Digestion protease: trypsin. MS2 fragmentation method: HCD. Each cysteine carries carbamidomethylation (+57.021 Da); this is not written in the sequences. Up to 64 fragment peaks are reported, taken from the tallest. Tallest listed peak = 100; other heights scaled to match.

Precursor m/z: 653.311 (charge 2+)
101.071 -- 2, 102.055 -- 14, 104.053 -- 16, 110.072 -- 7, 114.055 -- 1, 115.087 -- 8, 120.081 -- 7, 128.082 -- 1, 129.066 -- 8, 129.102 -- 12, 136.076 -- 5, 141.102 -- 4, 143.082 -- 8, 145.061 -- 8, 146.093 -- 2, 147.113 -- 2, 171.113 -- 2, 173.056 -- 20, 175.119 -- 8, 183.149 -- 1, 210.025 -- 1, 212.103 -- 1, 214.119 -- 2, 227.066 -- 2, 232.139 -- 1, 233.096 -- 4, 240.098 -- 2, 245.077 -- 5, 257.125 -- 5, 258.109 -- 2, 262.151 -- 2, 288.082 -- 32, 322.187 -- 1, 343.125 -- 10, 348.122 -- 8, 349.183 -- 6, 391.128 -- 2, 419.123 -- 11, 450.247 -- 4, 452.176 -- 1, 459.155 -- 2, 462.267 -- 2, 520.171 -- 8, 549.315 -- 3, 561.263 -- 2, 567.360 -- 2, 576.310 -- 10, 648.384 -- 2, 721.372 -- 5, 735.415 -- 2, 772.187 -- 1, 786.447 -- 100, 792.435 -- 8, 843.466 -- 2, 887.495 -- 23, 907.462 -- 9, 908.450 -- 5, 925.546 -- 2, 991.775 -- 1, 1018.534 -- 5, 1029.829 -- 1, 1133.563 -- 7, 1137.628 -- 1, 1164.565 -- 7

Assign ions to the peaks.
175.12 y1 +R | 262.15 y2 +S | 349.18 y3 +S | 462.27 y4 +L | 576.31 y5 +N | 786.45 y7 +PL | 887.50 y8 +T | 1018.53 y9 +M | 1133.56 y10 +D | 173.06 b1 +(carb)-E | 288.08 b2 +D | 419.12 b3 +M | 520.17 b4 +T | 145.06 a1 | 391.13 a3 | 233.10 int. MT | 348.12 int. DMT | 102.06 imm. E | 104.05 imm. M

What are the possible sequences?
(carb)-EDMTPLNLSSR
Est. probability: 99%

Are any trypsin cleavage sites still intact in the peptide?
None.

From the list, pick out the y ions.
y1, y2, y3, y4, y5, y7, y8, y9 and y10.

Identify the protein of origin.
Protein Wiz (WIZ, O95785), residues 1210 to 1220.

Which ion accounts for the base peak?
For m/z 786.447, the assignment is y7: the last 7 residues (PLNLSSR), charge 1+.